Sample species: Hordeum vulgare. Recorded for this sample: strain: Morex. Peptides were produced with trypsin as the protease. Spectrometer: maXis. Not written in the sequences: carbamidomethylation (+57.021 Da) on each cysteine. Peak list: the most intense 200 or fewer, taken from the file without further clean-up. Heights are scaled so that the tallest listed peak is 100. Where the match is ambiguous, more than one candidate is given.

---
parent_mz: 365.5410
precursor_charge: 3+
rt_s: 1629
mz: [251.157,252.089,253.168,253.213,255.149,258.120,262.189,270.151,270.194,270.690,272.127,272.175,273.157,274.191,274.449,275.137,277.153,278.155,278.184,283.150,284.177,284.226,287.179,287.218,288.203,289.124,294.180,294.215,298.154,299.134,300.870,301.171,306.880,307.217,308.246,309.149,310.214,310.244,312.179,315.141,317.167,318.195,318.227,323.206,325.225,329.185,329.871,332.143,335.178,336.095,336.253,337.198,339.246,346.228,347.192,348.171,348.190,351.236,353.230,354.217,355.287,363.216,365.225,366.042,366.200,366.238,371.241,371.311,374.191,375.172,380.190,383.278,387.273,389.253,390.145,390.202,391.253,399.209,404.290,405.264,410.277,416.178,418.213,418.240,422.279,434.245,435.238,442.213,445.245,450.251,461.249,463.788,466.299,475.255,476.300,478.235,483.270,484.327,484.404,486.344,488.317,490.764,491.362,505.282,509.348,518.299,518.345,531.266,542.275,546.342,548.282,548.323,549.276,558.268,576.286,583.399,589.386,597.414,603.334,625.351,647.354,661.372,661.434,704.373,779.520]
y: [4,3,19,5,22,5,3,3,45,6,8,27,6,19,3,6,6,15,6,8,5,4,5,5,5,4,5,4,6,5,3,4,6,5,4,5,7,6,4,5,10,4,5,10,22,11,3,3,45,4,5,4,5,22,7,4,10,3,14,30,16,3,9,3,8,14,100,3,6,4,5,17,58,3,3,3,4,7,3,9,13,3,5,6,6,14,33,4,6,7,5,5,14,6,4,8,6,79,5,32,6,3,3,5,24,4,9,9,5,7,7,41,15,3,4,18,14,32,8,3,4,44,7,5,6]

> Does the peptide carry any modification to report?
None to report.

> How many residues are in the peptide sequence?
Number of residues: 9.

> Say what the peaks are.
{"278.16": "y2 +MK", "335.18": "y3 +G", "434.25": "y4 +V", "549.28": "y5 +D", "275.14": "y5++", "270.19": "b2 +IR", "383.28": "b3 +I", "546.34": "b4 +Y", "661.37": "b5 +D", "317.17": "y3-H2O", "531.27": "y5-H2O", "253.17": "b2-NH3", "355.29": "a3", "518.35": "a4"}

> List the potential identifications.
  IRIYDVGMK [confident]